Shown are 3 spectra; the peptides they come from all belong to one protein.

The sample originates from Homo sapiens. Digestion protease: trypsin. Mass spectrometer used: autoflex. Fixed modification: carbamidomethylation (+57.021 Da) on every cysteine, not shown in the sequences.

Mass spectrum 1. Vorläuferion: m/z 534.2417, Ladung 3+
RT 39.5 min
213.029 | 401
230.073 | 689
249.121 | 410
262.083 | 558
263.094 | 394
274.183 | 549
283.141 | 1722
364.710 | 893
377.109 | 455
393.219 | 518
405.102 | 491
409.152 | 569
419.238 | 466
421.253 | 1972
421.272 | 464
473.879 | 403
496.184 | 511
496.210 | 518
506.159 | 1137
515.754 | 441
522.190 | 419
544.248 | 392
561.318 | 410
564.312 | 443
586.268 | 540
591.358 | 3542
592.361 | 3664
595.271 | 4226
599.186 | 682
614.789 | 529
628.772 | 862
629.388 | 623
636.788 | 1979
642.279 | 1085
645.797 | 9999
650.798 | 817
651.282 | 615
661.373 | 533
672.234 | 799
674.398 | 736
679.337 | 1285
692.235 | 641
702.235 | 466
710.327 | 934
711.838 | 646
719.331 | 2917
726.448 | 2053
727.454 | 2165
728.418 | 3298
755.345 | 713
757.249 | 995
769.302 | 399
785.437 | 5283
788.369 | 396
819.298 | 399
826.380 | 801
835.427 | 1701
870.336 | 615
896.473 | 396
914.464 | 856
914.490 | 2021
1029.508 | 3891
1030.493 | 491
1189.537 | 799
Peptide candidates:
1. YFTCDEGHGIFVR | 99%
Peak annotations:
int FT	249.121
int TC	262.083
y2	274.183
a2	283.141
y6^2	364.710
int TCD	377.109
y7^2	393.219
int CDE	405.102
int FTC	409.152
y3	421.253
y10-18^2	586.268
y5	591.358
y10^2	595.271
y11-18^2	636.788
y11^2	645.797
y12-18^2	710.327
y12^2	719.331
y6	728.418
y7	785.437
y8-18	896.473
y8	914.490
y9	1029.508
y10	1189.537

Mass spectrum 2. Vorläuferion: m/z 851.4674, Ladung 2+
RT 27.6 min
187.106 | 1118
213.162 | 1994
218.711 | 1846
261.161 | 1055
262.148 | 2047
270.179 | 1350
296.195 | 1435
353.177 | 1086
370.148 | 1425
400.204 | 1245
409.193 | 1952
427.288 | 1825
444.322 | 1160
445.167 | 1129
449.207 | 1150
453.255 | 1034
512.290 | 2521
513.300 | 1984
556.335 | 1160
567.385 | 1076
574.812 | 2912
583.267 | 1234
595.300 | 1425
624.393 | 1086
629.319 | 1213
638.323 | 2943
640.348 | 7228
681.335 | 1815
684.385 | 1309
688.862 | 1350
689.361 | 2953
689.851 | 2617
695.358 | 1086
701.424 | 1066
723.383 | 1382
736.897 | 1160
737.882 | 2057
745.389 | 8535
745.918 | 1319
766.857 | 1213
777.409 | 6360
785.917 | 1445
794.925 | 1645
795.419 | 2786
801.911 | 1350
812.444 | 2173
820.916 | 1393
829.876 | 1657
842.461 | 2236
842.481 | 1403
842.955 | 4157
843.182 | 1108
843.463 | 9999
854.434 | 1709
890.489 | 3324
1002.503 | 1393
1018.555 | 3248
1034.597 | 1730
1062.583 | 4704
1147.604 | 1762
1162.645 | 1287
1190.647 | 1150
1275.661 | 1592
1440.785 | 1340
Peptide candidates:
1. LVLTQEQLHQLHSR | 99%
Peak annotations:
b2	213.162
y2	262.148
b4	427.288
y4	512.290
y10-18^2	629.319
y10^2	638.323
y5	640.348
b6	684.385
y11^2	688.862
y12^2	745.389
y6	777.409
y13-18^2	785.917
y13^2	794.925
b7-17	795.419
b7	812.444
p-18^2	842.461
p-17^2	842.955
y7	890.489
y8	1018.555
a9	1034.597
b9	1062.583
y9	1147.604
a10	1162.645
b10	1190.647
y10	1275.661
b12	1440.785

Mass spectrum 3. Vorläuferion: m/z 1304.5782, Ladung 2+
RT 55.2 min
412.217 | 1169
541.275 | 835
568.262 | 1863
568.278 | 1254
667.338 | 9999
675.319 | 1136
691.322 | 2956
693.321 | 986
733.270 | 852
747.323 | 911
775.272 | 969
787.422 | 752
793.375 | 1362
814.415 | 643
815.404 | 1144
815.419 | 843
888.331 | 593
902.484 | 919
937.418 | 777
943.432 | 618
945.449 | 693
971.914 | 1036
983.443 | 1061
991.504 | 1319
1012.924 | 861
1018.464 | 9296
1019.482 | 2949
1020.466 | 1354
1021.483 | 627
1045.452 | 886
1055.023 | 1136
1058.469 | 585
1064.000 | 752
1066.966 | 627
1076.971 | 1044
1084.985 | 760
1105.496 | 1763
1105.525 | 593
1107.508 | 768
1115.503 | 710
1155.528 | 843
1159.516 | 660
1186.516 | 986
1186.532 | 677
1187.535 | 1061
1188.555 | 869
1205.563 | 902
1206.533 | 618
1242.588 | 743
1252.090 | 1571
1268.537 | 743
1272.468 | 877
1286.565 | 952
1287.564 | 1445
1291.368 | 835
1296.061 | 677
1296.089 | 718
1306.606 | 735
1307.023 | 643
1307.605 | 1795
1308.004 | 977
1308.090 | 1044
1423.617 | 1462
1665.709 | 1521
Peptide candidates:
1. [-17.0265]-QSQIQVFEDGADTTSPETPDSSASK | 99%
Peak annotations:
b5	568.278
b6	667.338
y7	691.322
y15^2	747.323
b7	814.415
y10	1018.464
b9	1058.469
y21^2	1084.985
y11	1105.496
b10	1115.503
b11	1186.532
y12-18	1188.555
y23^2	1205.563
y12	1206.533
p-17^2	1296.061
y13	1307.605
y17	1665.709

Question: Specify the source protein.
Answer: Dynactin subunit 1 (DCTN1, Q14203).

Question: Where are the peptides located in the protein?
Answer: YFTCDEGHGIFVR (78-90), QSQIQVFEDGADTTSPETPDSSASK (91-115), LVLTQEQLHQLHSR (1262-1275).

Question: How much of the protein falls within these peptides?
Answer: Covered: 52 of 1278 residues = 4%.